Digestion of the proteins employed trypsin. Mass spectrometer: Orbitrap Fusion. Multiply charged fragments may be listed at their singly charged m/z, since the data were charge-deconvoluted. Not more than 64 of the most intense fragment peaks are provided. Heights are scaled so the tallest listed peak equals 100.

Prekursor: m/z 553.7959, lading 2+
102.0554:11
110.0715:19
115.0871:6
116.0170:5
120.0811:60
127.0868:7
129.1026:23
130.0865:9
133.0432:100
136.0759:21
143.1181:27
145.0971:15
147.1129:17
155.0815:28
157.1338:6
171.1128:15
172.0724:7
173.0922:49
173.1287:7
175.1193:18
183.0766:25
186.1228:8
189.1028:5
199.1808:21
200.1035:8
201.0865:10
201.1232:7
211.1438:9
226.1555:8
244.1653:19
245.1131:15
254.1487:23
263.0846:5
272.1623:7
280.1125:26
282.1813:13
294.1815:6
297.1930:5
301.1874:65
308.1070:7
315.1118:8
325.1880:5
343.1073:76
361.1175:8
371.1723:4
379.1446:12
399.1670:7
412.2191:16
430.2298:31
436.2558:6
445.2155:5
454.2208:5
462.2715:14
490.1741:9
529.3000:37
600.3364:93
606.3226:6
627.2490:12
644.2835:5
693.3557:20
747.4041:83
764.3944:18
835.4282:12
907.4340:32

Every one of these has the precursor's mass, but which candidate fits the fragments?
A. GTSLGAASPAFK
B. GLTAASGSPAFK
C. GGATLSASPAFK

Option B: GLTAASGSPAFK.

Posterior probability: 0.99
Assignments: immonium F at 120.0811, y1-H2O at 129.1026, y1-NH3 at 130.0865, a2 at 143.1181, y1 at 147.1129, b2 at 171.1128, a3 at 244.1653, b3-H2O at 254.1487, b3 at 272.1623, y2 at 294.1815, b4-H2O at 325.1880, y4 at 462.2715, y6 at 606.3226, y7 at 693.3557, y8 at 764.3944, y9 at 835.4282